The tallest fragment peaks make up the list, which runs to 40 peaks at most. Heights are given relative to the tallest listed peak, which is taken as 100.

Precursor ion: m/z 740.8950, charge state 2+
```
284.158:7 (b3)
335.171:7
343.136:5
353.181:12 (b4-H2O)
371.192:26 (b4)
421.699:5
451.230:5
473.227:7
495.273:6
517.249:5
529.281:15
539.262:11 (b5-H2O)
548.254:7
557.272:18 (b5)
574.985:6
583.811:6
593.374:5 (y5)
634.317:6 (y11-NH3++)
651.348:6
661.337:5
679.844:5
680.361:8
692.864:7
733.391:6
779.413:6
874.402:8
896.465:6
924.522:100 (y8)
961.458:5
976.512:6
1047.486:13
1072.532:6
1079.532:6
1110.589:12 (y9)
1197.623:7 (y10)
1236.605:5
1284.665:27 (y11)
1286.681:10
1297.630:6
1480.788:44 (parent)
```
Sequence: PVSSWPAYFSIVK
Match confidence: 90%
Runners-up: none
Formula: C73H105N15O18
Precursor mass error: -0.5 ppm
Share of listed intensity explained: 59%
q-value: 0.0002
Protein: Laminin subunit alpha-4 (LAMA4, Q16363)
Residues: 923-935
Taxon: Homo sapiens
Neutral mass: 1479.775 Da
Order not shown by the fragments: P1-V2, P6-Y8, F9-K13

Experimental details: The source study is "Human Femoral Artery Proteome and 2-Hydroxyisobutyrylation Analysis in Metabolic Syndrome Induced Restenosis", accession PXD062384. The sample under study is from Homo sapiens. Digest: trypsin. These spectra were measured on timsTOF Pro. Processing: isotope clusters collapsed and converted to charge 1; other peaks left as measured.